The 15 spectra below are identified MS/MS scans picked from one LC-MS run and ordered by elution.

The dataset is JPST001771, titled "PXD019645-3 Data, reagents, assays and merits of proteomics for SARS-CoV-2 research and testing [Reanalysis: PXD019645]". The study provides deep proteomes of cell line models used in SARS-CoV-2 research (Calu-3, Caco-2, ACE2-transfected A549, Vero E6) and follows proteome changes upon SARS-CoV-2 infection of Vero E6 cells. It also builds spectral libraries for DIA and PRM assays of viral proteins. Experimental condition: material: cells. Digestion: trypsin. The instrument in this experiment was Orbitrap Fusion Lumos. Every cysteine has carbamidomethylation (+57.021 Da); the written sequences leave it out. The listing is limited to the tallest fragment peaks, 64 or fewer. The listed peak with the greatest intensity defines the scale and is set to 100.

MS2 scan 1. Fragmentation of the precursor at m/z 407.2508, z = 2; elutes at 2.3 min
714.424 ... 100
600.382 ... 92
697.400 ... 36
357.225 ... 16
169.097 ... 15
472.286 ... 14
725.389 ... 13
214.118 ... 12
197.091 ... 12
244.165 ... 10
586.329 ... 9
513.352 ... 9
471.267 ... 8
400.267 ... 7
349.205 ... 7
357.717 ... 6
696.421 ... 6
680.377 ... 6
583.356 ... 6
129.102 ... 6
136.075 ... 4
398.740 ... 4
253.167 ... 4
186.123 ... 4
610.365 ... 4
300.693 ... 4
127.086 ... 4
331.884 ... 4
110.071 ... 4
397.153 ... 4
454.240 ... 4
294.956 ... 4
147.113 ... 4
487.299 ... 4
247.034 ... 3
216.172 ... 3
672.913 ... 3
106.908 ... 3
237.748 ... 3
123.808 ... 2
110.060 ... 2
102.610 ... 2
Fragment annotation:
147.113  y1 +K
244.165  y2 +P
400.267  y3 +R
513.352  y4 +L
600.382  y5 +S
300.693  y5 2+
714.424  y6 +N
357.717  y6 2+
214.118  b2 +VN
129.102  y1-H2O
583.356  y5-NH3
696.421  y6-H2O
697.400  y6-NH3
349.205  y6-NH3 2+
197.091  b2-NH3
186.123  a2
398.740  precursor-NH3 2+
357.225  internal SLR
471.267  internal NSLR
First choice: VNSLRPK, probability 0.99
Calculated monoisotopic mass: 812.4868 Da
Matched intensity: 75%
Precursor neutral mass: 812.487 Da
Residues the ladder does not order: none

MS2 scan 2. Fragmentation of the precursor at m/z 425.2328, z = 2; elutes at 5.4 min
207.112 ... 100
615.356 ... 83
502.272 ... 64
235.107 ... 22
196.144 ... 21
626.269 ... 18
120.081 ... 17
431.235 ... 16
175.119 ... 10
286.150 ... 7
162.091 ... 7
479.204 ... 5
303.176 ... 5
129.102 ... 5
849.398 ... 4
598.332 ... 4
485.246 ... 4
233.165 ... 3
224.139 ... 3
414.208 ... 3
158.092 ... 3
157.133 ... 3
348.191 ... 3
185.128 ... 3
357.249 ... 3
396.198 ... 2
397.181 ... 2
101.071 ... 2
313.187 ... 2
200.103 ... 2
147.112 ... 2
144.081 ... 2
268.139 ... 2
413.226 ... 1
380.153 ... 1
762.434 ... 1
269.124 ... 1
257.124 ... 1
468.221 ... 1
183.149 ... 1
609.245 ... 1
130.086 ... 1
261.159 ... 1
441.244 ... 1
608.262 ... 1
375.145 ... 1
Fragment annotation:
175.119  y1 +R
303.176  y2 +Q
431.235  y3 +Q
502.272  y4 +A
615.356  y5 +L
235.107  b2 +SF
348.191  b3 +L
158.092  y1-NH3
286.150  y2-NH3
413.226  y3-H2O
414.208  y3-NH3
485.246  y4-NH3
598.332  y5-NH3
207.112  a2
157.133  internal LA-CO
185.128  internal LA
200.103  internal AQ
233.165  internal FL-CO
257.124  internal QQ
261.159  internal FL
313.187  internal LAQ
441.244  internal LAQQ
101.071  immonium Q
120.081  immonium F
First choice: SFLAQQR, probability 0.99
Calculated monoisotopic mass: 848.4505 Da
Matched intensity: 81%
Precursor neutral mass: 848.451 Da
Residues the ladder does not order: S1-F2

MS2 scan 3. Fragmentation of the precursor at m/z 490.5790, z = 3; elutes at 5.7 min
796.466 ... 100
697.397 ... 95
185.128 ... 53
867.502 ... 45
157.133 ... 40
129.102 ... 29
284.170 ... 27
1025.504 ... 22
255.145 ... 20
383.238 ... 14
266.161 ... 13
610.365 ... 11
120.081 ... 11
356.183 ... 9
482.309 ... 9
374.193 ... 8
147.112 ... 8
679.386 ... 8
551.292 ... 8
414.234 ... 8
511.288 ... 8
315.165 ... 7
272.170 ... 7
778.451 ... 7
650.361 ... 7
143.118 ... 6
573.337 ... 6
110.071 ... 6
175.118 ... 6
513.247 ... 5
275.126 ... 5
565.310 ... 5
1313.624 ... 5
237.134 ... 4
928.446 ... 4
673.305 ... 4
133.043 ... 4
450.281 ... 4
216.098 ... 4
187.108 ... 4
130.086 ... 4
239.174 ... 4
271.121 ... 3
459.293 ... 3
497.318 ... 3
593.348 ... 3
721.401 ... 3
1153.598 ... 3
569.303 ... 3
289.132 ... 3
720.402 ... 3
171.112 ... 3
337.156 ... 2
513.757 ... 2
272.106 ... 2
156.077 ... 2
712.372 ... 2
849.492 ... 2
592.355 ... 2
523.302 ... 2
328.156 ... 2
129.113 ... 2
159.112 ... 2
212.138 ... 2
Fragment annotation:
175.118  y1 +R
450.281  y3 +KF
565.310  y4 +D
712.372  y5 +F
928.446  y7 +SE
1025.504  y8 +P
513.247  y8 2+
1153.598  y9 +K
1313.624  y10 +C
129.102  a2
289.132  a3
120.081  immonium F
129.113  immonium R
133.043  immonium C(cam)
First choice: GVCKPSEFDKFR, probability 0.90
Calculated monoisotopic mass: 1468.7133 Da
Matched intensity: 15%
Precursor neutral mass: 1468.715 Da
Residues the ladder does not order: G1-V2, S6-E7, K10-F11

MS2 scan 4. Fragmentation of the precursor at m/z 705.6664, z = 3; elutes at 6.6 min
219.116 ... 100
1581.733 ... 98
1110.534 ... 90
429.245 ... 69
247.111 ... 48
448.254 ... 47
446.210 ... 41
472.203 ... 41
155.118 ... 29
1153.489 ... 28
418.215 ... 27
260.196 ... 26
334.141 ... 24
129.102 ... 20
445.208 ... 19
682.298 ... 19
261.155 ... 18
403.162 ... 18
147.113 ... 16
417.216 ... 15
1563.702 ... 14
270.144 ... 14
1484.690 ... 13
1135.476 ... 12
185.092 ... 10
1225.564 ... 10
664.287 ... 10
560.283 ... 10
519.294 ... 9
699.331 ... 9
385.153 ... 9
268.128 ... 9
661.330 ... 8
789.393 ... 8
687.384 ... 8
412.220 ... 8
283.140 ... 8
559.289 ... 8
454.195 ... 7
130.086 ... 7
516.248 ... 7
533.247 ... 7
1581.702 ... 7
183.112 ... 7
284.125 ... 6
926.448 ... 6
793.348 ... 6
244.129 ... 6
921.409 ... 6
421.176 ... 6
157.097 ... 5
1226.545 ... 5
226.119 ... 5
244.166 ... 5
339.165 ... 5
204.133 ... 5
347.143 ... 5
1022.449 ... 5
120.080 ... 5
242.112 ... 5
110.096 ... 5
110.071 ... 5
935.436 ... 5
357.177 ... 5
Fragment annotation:
147.113  y1 +K
261.155  y2 +N
429.245  y4 +PA
560.283  y5 +M
661.330  y6 +T
789.393  y7 +Q
926.448  y8 +H
1110.534  y10 +PS
1225.564  y11 +D
699.331  y13 2+ +TA
1484.690  y14 +S
1581.733  y15 +P
247.111  b2 +M[Oxidation]V
334.141  b3 +S
421.176  b4 +S
129.102  y1-H2O
130.086  y1-NH3
244.129  y2-NH3
412.220  y4-NH3
1563.702  y15-H2O
183.112  b2-CH4SO
270.144  b3-CH4SO
357.177  b4-CH4SO
403.162  b4-H2O
516.248  b5-H2O
219.116  a2
157.097  internal PS-CO
185.092  internal PS
283.140  internal PAN
284.125  internal ADP
472.203  internal PSTAD
682.298  internal PSHQTM
110.071  immonium H
First choice: M[Oxidation]VSSLPSTADPSHQTMPANK, probability 0.99
Calculated monoisotopic mass: 2113.9772 Da
Matched intensity: 65%
Precursor neutral mass: 2113.977 Da
Residues the ladder does not order: M1-V2, T8-A9, P11-S12, P17-A18

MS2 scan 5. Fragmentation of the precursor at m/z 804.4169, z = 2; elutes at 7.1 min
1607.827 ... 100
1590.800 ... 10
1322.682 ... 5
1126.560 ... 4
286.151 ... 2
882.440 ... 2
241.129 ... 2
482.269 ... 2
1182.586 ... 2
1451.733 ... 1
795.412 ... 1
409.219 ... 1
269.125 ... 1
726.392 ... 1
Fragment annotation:
882.440  y10
1126.560  y12 +PF
1322.682  y14 +PV
1451.733  y15 +E
286.151  b2 +RE
482.269  b4 +PV
726.392  b6 +PF
1182.586  b12
409.219  y4-NH3
269.125  b2-NH3
795.412  precursor-H2O 2+
1607.827  precursor
First choice: REPVPFPSGSAGPGPR, probability 0.90
Calculated monoisotopic mass: 1606.8216 Da
Matched intensity: 91%
Precursor neutral mass: 1606.819 Da
Residues the ladder does not order: P3-V4, P5-F6, P7-G12, P13-R16

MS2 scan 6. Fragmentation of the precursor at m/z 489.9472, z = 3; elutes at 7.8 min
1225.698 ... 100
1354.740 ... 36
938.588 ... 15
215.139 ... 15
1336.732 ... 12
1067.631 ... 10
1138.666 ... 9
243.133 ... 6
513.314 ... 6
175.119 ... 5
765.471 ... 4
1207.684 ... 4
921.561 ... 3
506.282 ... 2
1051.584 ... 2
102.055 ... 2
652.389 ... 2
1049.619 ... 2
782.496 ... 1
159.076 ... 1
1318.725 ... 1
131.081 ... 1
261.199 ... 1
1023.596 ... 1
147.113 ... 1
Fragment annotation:
175.119  y1 +R
513.314  y5
782.496  y7 +LR
938.588  y9 +GV
1067.631  y10 +E
1138.666  y11 +A
1225.698  y12 +S
1354.740  y13 +E
243.133  b2 +LE
652.389  y6-NH3
765.471  y7-NH3
921.561  y9-NH3
1049.619  y10-H2O
1207.684  y12-H2O
1336.732  y13-H2O
215.139  a2
131.081  internal SA-CO
159.076  internal SA
102.055  immonium E
First choice: LESAEGVLRPGAIR, probability 0.99
Calculated monoisotopic mass: 1466.8205 Da
Matched intensity: 96%
Precursor neutral mass: 1466.820 Da
Residues the ladder does not order: G6-V7, L8-R9, P10-I13

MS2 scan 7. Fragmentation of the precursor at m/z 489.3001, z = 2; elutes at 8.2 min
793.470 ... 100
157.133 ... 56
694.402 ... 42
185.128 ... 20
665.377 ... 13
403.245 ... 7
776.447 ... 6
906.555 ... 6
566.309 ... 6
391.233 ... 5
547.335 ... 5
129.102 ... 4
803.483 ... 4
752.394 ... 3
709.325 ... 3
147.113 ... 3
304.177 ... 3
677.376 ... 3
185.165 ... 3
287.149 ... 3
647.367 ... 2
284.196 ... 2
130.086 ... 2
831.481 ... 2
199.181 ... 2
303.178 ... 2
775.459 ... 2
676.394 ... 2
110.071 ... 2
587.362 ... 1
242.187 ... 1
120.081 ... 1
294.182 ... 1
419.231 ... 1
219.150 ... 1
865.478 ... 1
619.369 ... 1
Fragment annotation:
147.113  y1 +K
294.182  y2 +F
391.233  y3 +P
547.335  y4 +R
694.402  y5 +F
793.470  y6 +V
906.555  y7 +I
185.128  b2 +AI
284.196  b3 +V
587.362  b5 +FR
831.481  b7 +PF
129.102  y1-H2O
130.086  y1-NH3
677.376  y5-NH3
776.447  y6-NH3
157.133  a2
304.177  internal FR
403.245  internal VFR
120.081  immonium F
First choice: AIVFRPFK, probability 0.99
Calculated monoisotopic mass: 976.5858 Da
Matched intensity: 84%
Precursor neutral mass: 976.586 Da
Residues the ladder does not order: none

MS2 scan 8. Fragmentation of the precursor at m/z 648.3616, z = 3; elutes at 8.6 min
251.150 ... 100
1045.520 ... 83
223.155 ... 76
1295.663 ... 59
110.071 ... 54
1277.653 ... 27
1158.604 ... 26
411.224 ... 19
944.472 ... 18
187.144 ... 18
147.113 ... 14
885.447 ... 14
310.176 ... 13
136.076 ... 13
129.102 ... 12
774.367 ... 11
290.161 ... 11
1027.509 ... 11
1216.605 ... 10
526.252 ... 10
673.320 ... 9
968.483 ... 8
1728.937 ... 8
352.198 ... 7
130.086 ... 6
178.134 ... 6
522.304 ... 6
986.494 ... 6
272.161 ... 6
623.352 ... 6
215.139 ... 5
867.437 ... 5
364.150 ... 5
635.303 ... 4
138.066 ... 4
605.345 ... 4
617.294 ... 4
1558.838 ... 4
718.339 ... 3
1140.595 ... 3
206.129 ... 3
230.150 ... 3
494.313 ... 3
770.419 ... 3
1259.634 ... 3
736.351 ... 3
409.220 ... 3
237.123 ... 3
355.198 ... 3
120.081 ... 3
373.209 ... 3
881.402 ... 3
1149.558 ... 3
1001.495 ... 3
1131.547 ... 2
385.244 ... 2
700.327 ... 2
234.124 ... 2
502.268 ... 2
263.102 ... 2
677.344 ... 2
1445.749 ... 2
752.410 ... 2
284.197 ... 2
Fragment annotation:
147.113  y1 +K
677.344  y6
1216.605  y11
1445.749  y13 +TK
1558.838  y14 +L
1728.937  y16 +GI
215.139  b2 +TI
272.161  b3 +G
385.244  b4 +I
129.102  y1-H2O
130.086  y1-NH3
774.367  y7-H2O
187.144  a2
First choice: TIGILTKPDLVDKGTEDK, probability 0.90
Calculated monoisotopic mass: 1942.0623 Da
Matched intensity: 13%
Precursor neutral mass: 1942.063 Da
Residues the ladder does not order: T1-I2, T6-K7, P8-D12, K13-D17

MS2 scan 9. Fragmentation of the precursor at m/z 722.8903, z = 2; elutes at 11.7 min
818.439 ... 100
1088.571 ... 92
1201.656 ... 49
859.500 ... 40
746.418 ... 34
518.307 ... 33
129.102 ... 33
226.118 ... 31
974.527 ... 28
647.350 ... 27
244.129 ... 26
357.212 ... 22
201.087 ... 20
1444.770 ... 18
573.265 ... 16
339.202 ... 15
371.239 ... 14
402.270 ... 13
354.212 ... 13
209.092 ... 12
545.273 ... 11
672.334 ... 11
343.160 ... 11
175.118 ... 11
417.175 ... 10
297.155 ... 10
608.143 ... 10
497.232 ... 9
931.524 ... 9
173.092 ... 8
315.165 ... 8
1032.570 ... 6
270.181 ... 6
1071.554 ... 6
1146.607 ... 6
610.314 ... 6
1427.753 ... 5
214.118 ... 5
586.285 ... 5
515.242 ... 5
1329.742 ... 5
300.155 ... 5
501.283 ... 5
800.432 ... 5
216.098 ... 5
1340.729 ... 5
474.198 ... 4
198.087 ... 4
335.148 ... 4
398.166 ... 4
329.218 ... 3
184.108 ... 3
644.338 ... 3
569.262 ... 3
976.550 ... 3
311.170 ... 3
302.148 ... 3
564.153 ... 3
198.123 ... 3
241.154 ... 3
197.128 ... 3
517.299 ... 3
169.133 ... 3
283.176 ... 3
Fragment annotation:
175.118  y1 +R
371.239  y3 +PV
518.307  y4 +F
647.350  y5 +E
746.418  y6 +V
859.500  y7 +L
974.527  y8 +D
1088.571  y9 +N
1201.656  y10 +I
1329.742  y11 +K
244.129  b2 +DK
357.212  b3 +I
586.285  b5 +ND
354.212  y3-NH3
501.283  y4-NH3
1071.554  y9-NH3
226.118  b2-H2O
339.202  b3-H2O
329.218  a3
1444.770  precursor
169.133  internal PV-CO
197.128  internal PV
343.160  internal IND
First choice: DKINDLVEFPVR, probability 0.99
Calculated monoisotopic mass: 1443.7722 Da
Matched intensity: 56%
Precursor neutral mass: 1443.766 Da
Residues the ladder does not order: P10-V11

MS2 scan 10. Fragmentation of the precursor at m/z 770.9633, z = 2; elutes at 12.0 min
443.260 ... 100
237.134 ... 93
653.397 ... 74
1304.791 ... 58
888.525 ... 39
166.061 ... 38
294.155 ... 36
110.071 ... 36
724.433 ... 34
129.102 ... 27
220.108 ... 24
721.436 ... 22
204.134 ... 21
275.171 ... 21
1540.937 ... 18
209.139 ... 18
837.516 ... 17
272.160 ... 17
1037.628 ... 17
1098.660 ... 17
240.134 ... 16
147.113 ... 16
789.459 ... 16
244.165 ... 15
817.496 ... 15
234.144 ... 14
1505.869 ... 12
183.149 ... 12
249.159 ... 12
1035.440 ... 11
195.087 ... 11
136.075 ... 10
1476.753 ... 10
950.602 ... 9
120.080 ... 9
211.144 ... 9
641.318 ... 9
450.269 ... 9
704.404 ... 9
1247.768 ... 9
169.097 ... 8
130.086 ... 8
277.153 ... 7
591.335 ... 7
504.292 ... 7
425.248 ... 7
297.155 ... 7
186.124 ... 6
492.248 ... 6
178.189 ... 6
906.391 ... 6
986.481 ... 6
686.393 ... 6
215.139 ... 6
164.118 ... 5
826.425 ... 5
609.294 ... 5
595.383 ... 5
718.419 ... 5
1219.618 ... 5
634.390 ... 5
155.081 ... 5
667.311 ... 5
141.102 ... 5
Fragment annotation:
147.113  y1 +K
204.134  y2 +G
275.171  y3 +A
443.260  y5 +PA
653.397  y7 +PL
724.433  y8 +A
837.516  y9 +L
950.602  y10 +L
1037.628  y11 +S
1247.768  y13 +PL
1304.791  y14 +G
237.134  b2 +VH
294.155  b3 +G
504.292  b5 +PL
704.404  b7 +SL
817.496  b8 +L
888.525  b9 +A
1098.660  b11 +PL
129.102  y1-H2O
130.086  y1-NH3
186.124  y2-H2O
686.393  b7-H2O
209.139  a2
141.102  internal AP-CO
155.081  internal GP
169.097  internal AP
183.149  internal PL-CO
195.087  internal HG
211.144  internal PL
240.134  internal PAA
297.155  internal PAAG
450.269  internal PLPAA
595.383  internal PLSLLA
110.071  immonium H
First choice: VHGPLSLLAPLPAAGK, probability 0.99
Calculated monoisotopic mass: 1539.9137 Da
Matched intensity: 71%
Precursor neutral mass: 1539.912 Da
Residues the ladder does not order: V1-H2, P4-L5, P10-L11, P12-A13

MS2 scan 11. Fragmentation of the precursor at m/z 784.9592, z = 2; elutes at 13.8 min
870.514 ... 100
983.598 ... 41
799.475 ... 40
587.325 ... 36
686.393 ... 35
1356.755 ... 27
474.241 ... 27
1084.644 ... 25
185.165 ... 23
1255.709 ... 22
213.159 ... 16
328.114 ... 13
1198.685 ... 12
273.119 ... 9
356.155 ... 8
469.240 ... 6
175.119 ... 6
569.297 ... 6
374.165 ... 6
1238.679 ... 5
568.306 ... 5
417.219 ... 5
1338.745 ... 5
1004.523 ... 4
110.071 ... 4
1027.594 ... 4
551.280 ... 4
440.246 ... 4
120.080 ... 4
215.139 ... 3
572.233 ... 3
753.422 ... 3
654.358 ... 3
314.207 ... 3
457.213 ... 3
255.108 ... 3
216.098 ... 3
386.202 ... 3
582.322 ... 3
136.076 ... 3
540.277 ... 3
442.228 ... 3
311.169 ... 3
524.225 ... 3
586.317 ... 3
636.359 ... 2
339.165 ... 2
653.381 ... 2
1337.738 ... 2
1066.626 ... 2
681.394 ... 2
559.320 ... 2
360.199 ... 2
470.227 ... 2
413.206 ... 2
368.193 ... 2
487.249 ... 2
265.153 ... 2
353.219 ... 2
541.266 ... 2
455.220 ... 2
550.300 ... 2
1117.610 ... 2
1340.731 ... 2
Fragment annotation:
175.119  y1 +R
360.199  y4 +GGA
417.219  y5 +G
474.241  y6 +G
587.325  y7 +L
686.393  y8 +V
799.475  y9 +L
870.514  y10 +A
983.598  y11 +I
1084.644  y12 +T
1198.685  y13 +N
1255.709  y14 +G
1356.755  y15 +T
213.159  b2 +VL
314.207  b3 +T
586.317  b6 +GNT
457.213  y6-NH3
1066.626  y12-H2O
1238.679  y14-NH3
1338.745  y15-H2O
353.219  b4-H2O
568.306  b6-H2O
569.297  b6-NH3
681.394  b7-H2O
185.165  a2
215.139  internal LT
216.098  internal NT
255.108  internal TGN-H2O
273.119  internal TGN
374.165  internal TGNT
386.202  internal LTGN
First choice: VLTGNTIALVLGGGGAR, probability 0.99
Calculated monoisotopic mass: 1567.9046 Da
Matched intensity: 82%
Precursor neutral mass: 1567.904 Da
Residues the ladder does not order: V1-L2, G14-A16

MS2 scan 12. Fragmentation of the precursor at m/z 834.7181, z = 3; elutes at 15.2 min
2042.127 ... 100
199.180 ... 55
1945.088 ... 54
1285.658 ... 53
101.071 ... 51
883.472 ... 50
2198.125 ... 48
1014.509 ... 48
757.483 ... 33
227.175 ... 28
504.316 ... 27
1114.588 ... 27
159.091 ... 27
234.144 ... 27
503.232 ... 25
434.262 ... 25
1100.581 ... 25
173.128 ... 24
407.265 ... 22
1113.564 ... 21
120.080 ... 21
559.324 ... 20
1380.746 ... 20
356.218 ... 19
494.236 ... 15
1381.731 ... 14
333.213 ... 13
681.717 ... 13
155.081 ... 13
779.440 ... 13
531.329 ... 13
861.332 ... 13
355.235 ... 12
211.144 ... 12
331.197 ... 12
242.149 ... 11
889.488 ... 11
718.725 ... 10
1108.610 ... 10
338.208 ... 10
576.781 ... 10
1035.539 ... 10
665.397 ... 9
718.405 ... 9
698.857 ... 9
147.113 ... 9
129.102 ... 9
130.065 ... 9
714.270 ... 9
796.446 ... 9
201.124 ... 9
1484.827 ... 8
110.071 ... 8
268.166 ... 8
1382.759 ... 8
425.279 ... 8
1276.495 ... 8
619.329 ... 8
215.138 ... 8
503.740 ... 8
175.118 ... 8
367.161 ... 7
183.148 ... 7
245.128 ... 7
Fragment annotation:
175.118  y1 +R
665.397  y5
796.446  y6 +M
883.472  y7 +S
1014.509  y8 +M
1113.564  y9 +V
1380.746  y12 +PGI
714.270  b7
861.332  b8 +F
1276.495  b12
101.071  immonium Q
110.071  immonium H
120.080  immonium F
First choice: SHGSQCGFCTPGIVMSMYTLLR, probability 0.90
Calculated monoisotopic mass: 2501.1324 Da
Matched intensity: 22%
Precursor neutral mass: 2501.132 Da
Residues the ladder does not order: S1-G7, C9-T10, P11-G12, Y18-L21

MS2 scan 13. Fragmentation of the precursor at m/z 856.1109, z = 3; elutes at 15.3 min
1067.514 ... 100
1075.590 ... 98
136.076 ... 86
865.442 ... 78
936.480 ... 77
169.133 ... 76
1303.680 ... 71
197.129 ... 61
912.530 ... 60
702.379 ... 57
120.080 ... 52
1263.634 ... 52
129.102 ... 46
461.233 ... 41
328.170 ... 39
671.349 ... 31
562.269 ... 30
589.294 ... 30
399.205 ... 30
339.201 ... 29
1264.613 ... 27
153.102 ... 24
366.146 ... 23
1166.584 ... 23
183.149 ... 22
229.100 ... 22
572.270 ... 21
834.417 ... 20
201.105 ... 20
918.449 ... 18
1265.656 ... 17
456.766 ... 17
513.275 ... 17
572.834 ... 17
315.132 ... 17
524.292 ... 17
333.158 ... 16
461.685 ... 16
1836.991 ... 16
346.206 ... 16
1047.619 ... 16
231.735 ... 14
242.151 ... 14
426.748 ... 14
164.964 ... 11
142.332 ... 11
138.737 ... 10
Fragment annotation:
346.206  y3 +AQK
461.233  y4 +D
589.294  y5 +Q
702.379  y6 +I
865.442  y7 +Y
936.480  y8 +A
1067.514  y9 +M
1166.584  y10 +V
1263.634  y11 +P
912.530  b8
456.766  b8 2+
1075.590  b9 +Y
1303.680  b11 +PM
129.102  y1-H2O
572.270  y5-NH3
169.133  internal PV-CO
197.129  internal PV
201.105  internal PM-CO
229.100  internal PM
242.151  internal LQ
328.170  internal MPV
339.201  internal PLQ
366.146  internal MAY
399.205  internal PVMA
562.269  internal PVMAY
671.349  internal PLQANF
120.080  immonium F
136.076  immonium Y
First choice: KLPLQANFYPMPVMAYIQDAQK, probability 0.99
Calculated monoisotopic mass: 2565.3124 Da
Matched intensity: 80%
Precursor neutral mass: 2565.311 Da
Residues the ladder does not order: K1-F8, P10-M11, A20-K22

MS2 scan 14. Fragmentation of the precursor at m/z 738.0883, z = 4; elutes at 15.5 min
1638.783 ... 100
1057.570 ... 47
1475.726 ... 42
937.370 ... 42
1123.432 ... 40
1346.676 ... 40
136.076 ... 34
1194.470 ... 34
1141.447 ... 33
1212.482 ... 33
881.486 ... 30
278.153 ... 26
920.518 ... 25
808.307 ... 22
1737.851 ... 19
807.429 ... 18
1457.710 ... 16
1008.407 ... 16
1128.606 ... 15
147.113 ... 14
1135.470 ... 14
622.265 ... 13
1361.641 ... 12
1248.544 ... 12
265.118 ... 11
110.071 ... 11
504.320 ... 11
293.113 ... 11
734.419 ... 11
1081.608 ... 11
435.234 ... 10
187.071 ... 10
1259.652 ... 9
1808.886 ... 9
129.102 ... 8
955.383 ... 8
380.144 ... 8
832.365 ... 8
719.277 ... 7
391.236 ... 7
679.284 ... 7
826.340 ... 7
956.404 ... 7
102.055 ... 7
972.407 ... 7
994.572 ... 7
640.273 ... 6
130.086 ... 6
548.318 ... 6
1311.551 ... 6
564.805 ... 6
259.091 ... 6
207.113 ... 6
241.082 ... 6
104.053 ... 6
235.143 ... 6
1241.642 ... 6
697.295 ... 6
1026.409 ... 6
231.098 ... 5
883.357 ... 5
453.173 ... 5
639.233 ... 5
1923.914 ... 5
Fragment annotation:
147.113  y1 +K
278.153  y2 +M
391.236  y3 +L
504.320  y4 +L
807.429  y7 +STD
920.518  y8 +L
1057.570  y9 +H
1128.606  y10 +A
564.805  y10 2+
1259.652  y11 +M
1346.676  y12 +S
1475.726  y13 +E
1638.783  y14 +Y
1737.851  y15 +V
1808.886  y16 +A
1923.914  y17 +D
259.091  b2 +EE
640.273  b5 +LMH
697.295  b6 +G
826.340  b7 +E
955.383  b8 +E
1026.409  b9 +A
1141.447  b10 +D
1212.482  b11 +A
1311.551  b12 +V
129.102  y1-H2O
130.086  y1-NH3
1241.642  y11-H2O
1457.710  y13-H2O
241.082  b2-H2O
622.265  b5-H2O
679.284  b6-H2O
937.370  b8-H2O
1008.407  b9-H2O
1123.432  b10-H2O
1194.470  b11-H2O
102.055  a1
231.098  a2
187.071  internal GE
265.118  internal YE-CO
293.113  internal YE
380.144  internal YES
453.173  internal HGEE
104.053  immonium M
110.071  immonium H
136.076  immonium Y
First choice: EELMHGEEADAVYESMAHLSTDLLMK, probability 0.99
Calculated monoisotopic mass: 2948.3242 Da
Matched intensity: 81%
Precursor neutral mass: 2948.324 Da
Residues the ladder does not order: L3-H5, S20-D22

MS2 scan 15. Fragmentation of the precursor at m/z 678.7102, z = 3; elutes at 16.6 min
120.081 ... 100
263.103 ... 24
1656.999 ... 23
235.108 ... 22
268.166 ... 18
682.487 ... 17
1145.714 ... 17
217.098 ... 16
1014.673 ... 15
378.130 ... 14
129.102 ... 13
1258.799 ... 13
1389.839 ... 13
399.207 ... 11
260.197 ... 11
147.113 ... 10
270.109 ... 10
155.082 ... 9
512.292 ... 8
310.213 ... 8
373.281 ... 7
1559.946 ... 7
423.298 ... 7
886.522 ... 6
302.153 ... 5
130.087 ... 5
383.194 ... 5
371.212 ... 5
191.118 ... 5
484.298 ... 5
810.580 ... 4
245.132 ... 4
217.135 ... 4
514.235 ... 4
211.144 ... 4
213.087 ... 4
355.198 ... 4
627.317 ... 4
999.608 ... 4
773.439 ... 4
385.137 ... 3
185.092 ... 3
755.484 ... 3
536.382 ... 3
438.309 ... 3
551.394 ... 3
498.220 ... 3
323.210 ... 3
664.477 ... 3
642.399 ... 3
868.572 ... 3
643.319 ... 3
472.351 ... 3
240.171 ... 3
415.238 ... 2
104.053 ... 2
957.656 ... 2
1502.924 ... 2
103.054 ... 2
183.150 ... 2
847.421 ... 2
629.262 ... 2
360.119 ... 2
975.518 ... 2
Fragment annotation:
147.113  y1 +K
260.197  y2 +L
373.281  y3 +L
472.351  y4 +V
682.487  y6 +PL
810.580  y7 +K
957.656  y8 +F
1014.673  y9 +G
1145.714  y10 +M
1258.799  y11 +L
1389.839  y12 +M
1502.924  y13 +L
1559.946  y14 +G
1656.999  y15 +P
886.522  y16 2+ +D
263.103  b2 +FD
378.130  b3 +D
129.102  y1-H2O
130.087  y1-NH3
360.119  b3-H2O
235.108  a2
155.082  internal PG
183.150  internal PL-CO
185.092  internal DP-CO
211.144  internal PL
213.087  internal DP
245.132  internal LM
268.166  internal PGL
270.109  internal DPG
302.153  internal GLM
310.213  internal PLV
383.194  internal DPGL
385.137  internal DDPG
399.207  internal PGLM
415.238  internal GLML
423.298  internal PLVL
438.309  internal KPLV
512.292  internal PGLML
536.382  internal PLVLL
104.053  immonium M
120.081  immonium F
First choice: FDDPGLMLMGFKPLVLLK, probability 0.99
Calculated monoisotopic mass: 2033.1094 Da
Matched intensity: 84%
Precursor neutral mass: 2033.109 Da
Residues the ladder does not order: F1-D2, P13-L14